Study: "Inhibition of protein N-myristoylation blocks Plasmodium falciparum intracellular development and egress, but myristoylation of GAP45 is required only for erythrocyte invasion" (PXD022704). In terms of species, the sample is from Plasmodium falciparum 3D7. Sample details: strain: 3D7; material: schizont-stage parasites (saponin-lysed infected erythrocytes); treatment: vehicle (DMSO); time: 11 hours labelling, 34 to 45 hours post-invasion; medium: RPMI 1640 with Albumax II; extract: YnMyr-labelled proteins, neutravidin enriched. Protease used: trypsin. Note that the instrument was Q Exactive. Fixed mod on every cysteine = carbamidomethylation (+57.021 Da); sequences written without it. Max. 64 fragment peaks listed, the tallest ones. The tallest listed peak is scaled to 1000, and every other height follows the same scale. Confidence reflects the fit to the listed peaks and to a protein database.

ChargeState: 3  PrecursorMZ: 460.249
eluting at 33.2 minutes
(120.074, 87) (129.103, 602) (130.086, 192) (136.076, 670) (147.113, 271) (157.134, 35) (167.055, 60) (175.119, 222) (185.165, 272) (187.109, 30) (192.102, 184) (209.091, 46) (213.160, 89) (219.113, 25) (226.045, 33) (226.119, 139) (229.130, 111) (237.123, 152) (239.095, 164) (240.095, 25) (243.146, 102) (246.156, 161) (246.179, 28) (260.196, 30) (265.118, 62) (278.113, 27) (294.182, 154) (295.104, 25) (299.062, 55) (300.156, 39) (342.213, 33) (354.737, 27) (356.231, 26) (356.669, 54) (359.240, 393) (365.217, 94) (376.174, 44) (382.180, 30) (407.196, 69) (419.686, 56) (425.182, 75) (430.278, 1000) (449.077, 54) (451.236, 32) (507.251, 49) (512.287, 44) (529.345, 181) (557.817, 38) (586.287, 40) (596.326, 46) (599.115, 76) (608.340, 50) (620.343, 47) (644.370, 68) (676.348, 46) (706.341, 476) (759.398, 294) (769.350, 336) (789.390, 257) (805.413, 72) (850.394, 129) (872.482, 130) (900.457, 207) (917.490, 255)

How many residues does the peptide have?
Residues: 12.

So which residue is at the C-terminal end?
R, arginine.

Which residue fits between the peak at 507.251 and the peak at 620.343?
Here the gap is 113.092, a match for leucine or isoleucine (L/I) with its residue mass of 113.084.

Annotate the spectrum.
y(1) +R 175.12
y(2) +A 246.16
y(3) +I 359.24
y(4) +A 430.28
y(5) +V 529.35
y(6) +D 644.37
y(7) +D 759.40
y(8) +I 872.48
y(10) 2+ +NK 557.82
y(11) 2+ +T 608.34
b(2) +YT 265.12
b(4) +NK 507.25
b(5) +I 620.34
b(7) +DD 850.39
y(2)-NH3 229.13
y(3)-NH3 342.21
a(2) 237.12
int NK 243.15
int NKI 356.23
immonium Y 136.08

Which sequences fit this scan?
1) YTNKIDDVAIAR, 99%